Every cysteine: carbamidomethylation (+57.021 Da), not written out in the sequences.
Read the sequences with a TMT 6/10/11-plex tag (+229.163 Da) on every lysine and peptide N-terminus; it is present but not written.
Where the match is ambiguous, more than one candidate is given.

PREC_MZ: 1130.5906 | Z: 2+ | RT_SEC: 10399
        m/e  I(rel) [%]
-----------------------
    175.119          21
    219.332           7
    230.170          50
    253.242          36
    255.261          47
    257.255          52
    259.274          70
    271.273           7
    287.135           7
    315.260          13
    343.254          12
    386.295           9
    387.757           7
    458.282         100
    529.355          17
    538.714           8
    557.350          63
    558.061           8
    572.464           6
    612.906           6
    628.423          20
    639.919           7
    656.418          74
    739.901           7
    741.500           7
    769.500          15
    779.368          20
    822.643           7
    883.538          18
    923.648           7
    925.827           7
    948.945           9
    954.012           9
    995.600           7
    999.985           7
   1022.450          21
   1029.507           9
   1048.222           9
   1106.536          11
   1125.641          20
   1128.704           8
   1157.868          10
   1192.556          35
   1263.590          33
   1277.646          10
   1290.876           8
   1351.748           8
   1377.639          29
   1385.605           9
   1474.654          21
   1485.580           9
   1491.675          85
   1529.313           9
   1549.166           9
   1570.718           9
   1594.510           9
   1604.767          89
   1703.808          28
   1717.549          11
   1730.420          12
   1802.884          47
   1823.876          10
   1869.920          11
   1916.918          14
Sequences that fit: {"LDVVINNAGIGGETTSWER": "firm"}
Modifications: only the fixed ones
Monoisotopic mass: 2259.1698 Da
Error: -1.4 ppm
Matched intensity: 62%
Backbone bonds with an ion: 12 of 18
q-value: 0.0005
Protein match: 15-hydroxyprostaglandin dehydrogenase [NAD(+)] (MGAL_10B088488, A0A8B6E0Z9)
Protein's organism: Mytilus galloprovincialis
Measured neutral mass: 2259.167 Da
Residues the ladder does not order: G11-E13, T14-E18
Peak annotations: y1 (175.119) | whole tag (230.170) | y2-17 (287.135) | a1 (315.260) | b1 (343.254) | b2 (458.282) | a3 (529.355) | b3 (557.350) | a4 (628.423) | b4 (656.418) | a5 (741.500) | b5 (769.500) | y6 (779.368) | b6 (883.538) | y9 (1022.450) | b9 (1125.641) | y11 (1192.556) | y12 (1263.590) | y13 (1377.639) | y14-17 (1474.654) | y14 (1491.675) | y15 (1604.767) | y16 (1703.808) | y17 (1802.884)

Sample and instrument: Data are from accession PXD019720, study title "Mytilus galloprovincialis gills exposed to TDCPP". The sample originates from Mytilus galloprovincialis. Sample conditions: run type: fraction series; material: gills; mixed conditions: control, solvent control (acetone) and TDCPP 10 µg/L at 7 and 28 days; extract: high pH reversed-phase peptide fraction; fraction: fraction 5. Proteins were cut into peptides with trypsin. Instrument used: LTQ Orbitrap Elite.